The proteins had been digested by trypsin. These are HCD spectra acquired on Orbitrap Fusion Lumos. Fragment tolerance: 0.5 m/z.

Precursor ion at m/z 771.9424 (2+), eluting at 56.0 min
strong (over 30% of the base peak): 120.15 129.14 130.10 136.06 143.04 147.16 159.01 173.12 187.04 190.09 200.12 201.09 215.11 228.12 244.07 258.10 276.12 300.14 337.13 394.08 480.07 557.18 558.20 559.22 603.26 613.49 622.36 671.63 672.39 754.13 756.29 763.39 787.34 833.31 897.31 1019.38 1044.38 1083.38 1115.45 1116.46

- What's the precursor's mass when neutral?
  1541.870 Da; that is (m/z − 1.00728) times 2.

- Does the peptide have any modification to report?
  Modifications to report: none.

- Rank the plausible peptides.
  TVVQAEKLDGLLEK
Certainty: 0.99
Close rivals: none in contention

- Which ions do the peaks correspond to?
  {"y1": 147.16, "y2": 276.12, "y5": 559.22, "y7": 787.34, "y7(2+)": 394.08, "y9": 1044.38, "y10": 1115.45, "y11(2+)": 622.36, "b2": 201.09, "b3": 300.14, "b7": 756.29, "a2": 173.12}